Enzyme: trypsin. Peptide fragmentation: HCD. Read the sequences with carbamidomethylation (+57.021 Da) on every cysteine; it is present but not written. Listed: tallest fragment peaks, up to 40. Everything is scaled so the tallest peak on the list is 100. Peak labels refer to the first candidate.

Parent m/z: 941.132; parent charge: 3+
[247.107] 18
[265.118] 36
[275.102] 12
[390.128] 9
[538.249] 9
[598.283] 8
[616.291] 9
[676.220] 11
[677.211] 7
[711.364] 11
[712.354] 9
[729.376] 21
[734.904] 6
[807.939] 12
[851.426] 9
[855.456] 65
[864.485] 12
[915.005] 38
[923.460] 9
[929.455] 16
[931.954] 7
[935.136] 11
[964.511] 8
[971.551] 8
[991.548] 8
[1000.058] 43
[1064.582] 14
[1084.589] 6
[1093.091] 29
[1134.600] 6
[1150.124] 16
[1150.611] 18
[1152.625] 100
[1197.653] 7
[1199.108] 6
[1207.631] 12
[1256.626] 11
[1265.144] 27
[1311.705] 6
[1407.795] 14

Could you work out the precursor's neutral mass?
It comes to 2820.374 Da, via (m/z − 1.00728) × 3.

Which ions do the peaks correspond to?
538.25 -> y4, 851.43 -> y7 +ANK, 964.51 -> y8 +L, 1311.71 -> y11 +PLH, 807.94 -> y13^2+ +FR, 864.49 -> y14^2+ +I, 915.01 -> y15^2+ +T, 971.55 -> y16^2+ +I, 1000.06 -> y17^2+ +G, 1064.58 -> y18^2+ +E, 1093.09 -> y19^2+ +G, 1150.12 -> y20^2+ +N, 1207.63 -> y21^2+ +D, 1265.14 -> y22^2+ +D, 991.55 -> y17-NH3^2+, 1084.59 -> y19-NH3^2+, 1199.11 -> y21-NH3^2+, 1256.63 -> y22-NH3^2+, 275.10 -> b2-H2O, 390.13 -> b3-H2O, 676.22 -> b6-H2O, 677.21 -> b6-NH3, 265.12 -> a2, 935.14 -> precursor-H2O^3+

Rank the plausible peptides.
EYDDNGEGITIFRPLHLANKFEDK [99%]
Probably mixed in: TLASENIPSLPPGGELASK (2+, m/z 941.00): 616.29 -> b6, 729.38 -> b7, 855.46 -> y9, 1152.63 -> y12